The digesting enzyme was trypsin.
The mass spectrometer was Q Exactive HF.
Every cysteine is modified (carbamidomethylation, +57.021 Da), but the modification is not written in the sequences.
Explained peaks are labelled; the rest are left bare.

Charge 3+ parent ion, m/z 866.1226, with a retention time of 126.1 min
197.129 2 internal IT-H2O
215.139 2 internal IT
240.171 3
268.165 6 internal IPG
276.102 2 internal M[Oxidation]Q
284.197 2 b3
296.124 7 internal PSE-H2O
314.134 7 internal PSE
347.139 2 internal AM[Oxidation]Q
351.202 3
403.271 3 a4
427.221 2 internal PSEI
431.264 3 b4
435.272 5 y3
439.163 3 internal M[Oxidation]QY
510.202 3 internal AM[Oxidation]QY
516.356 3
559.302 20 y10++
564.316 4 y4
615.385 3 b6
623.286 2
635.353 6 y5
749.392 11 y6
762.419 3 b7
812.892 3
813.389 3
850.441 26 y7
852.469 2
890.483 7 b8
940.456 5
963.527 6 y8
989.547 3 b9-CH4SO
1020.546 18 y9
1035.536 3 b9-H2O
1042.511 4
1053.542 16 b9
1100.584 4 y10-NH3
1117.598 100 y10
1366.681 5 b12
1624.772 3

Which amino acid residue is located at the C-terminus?
R, that is, arginine.

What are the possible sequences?
LGLFLAM[Oxidation]QYPSEIPGITNAEFIR (prob. 99%)